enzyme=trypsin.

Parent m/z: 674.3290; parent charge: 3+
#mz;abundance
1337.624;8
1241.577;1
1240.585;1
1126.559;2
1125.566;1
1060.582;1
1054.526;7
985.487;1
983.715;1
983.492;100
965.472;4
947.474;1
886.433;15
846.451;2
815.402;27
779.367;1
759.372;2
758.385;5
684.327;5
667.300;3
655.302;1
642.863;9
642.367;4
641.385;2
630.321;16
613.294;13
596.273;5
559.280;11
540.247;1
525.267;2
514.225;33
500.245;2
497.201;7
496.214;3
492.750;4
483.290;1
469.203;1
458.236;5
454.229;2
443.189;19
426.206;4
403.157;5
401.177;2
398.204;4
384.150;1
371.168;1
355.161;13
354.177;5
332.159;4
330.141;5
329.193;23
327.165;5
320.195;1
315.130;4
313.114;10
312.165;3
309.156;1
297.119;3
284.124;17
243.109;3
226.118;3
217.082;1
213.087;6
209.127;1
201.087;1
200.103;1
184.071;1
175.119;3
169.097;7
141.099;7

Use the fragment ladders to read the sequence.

The precursor ion (m/z 674.3290, charge 3+) has a neutral mass of 2019.965 Da.

y ladder as read from the C-terminus, with water plus a proton (19.018) as the base:
y1 175.119: +156.101 = R
y3 329.193: +154.074 = a gap that may be G + P (this step gives no order)
y4 458.236: +129.043 = E
y5 559.280: +101.044 = T
y6 630.321: +71.041 = A
y7 758.385: +128.064 = Q
y8 815.402: +57.017 = G
y9 886.433: +71.031 = A
y10 983.492: +97.059 = P
y11 1054.526: +71.034 = A
y12 1125.566: +71.040 = A
y13 1240.585: +115.019 = D
From the last y ion to the intact peptide (MH+): 780.39 = an open gap

Stepping through the b ions from the N-terminus, beginning from a proton (1.007):
b2 201.087: +200.080 = a gap that may be A + E (this step gives no order)
b3 315.130: +114.043 = N
b4 443.189: +128.059 = Q
b5 514.225: +71.036 = A
b6 613.294: +99.069 = V
b7 684.327: +71.033 = A

b 684.327 plus y 1240.585 differs from the neutral mass plus two protons by 97.07 = P

Combined: (200.080 Da)NQAVAPDAAPAGQATE(154.074 Da)R. These steps give only the mass of each gap.

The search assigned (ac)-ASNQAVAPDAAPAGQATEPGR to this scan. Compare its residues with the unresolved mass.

- (ac)-AS: calculated 200.080, observed 200.080
- PG: calculated 154.074, observed 154.074
The peptide's calculated mass is 2019.961 Da.

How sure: 99%
Assigned peaks:
ion	m/z
internal AP	169.097
y1+	175.119
internal QA	200.103
b2+	201.087
internal PD	213.087
internal PAG	226.118
internal NQ	243.109
internal APD	284.124
b3-H2O+	297.119
y3-NH3+	312.165
b3+	315.130
y3+	329.193
internal SNQ	330.141
internal PAGQ	354.177
internal APDA	355.161
internal SNQA	401.177
b4+	443.189
y4+	458.236
b5-H2O+	496.214
b5-NH3+	497.201
b5+	514.225
y5+	559.280
b6-NH3+	596.273
b6+	613.294
y6+	630.321
b7-NH3+	667.300
b7+	684.327
y7+	758.385
y8+	815.402
y9+	886.433
y10-H2O+	965.472
y10+	983.492
y11+	1054.526
y12+	1125.566
y13+	1240.585